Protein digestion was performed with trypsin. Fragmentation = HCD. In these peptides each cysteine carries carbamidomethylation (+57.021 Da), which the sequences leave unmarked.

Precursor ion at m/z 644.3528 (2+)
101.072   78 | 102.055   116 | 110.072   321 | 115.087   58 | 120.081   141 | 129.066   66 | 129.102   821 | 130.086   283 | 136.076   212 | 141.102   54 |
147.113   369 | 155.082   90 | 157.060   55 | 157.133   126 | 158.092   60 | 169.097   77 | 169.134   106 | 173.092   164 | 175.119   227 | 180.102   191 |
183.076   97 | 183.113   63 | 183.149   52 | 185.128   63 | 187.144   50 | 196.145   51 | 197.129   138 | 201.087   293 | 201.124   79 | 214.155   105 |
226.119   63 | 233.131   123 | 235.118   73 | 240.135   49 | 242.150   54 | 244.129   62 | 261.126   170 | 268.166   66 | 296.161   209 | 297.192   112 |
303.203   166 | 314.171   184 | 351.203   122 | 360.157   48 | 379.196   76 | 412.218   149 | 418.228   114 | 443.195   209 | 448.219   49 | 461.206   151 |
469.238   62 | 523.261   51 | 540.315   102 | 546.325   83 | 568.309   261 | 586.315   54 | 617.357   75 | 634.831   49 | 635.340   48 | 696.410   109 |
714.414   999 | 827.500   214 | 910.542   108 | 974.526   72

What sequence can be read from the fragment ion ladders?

For the precursor at m/z 644.3528 in charge state 2+, the neutral mass is 1286.691 Da.

y ions: C-terminus first, starting mass water plus a proton (19.018):
y1 147.113: +128.095 = K
y ion 303.203: +156.090 = a gap that may be R, or G + V (this step gives no order)
y ion 418.228: +115.025 = D
y ion 546.325: +128.097 = K
y ion 617.357: +71.032 = A
y ion 714.414: +97.057 = P
y ion 827.500: +113.086 = L/I
y ion 974.526: +147.026 = M(+15.99)
Beyond the last y ion, up to the whole peptide (MH+): 313.17 = a gap of unknown composition

b series, read from the N-terminus, beginning at a proton (1.007):
b2 201.087: +200.080 = a gap that may be A + E (this step gives no order)
b3 314.171: +113.084 = L/I
b4 461.206: +147.035 = M(+15.99)

Putting the steps together: [200.080]LM(+15.99)LPAKD[156.090]K. This is not a full sequence. L is written for L/I.

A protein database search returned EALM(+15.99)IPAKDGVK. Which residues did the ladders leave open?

The gap of 200.080 is EA, calculated 200.080.
The gap of 156.090 is GV, calculated 156.090.
The whole peptide comes to 1286.690 Da, against 1286.691 measured.

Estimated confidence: very strong, 99%
Annotated peaks: 102.055: a1; 129.102: y1-H2O; 130.086: y1-NH3; 141.102: internal PA-CO; 147.113: y1; 157.133: internal AL-CO; 169.097: internal PA; 173.092: a2; 183.076: b2-H2O; 185.128: internal AL; 201.087: b2; 233.131: internal LM(+15.99)-CO; 244.129: internal KD; 261.126: internal LM(+15.99); 296.161: b3-H2O; 297.192: internal PAK; 303.203: y3; 314.171: b3; 412.218: internal PAKD; 418.228: y4; 443.195: b4-H2O; 461.206: b4; 469.238: internal PAKDG; 546.325: y5; 568.309: internal PAKDGV; 617.357: y6; 696.410: y7-H2O; 714.414: y7; 827.500: y8; 974.526: y9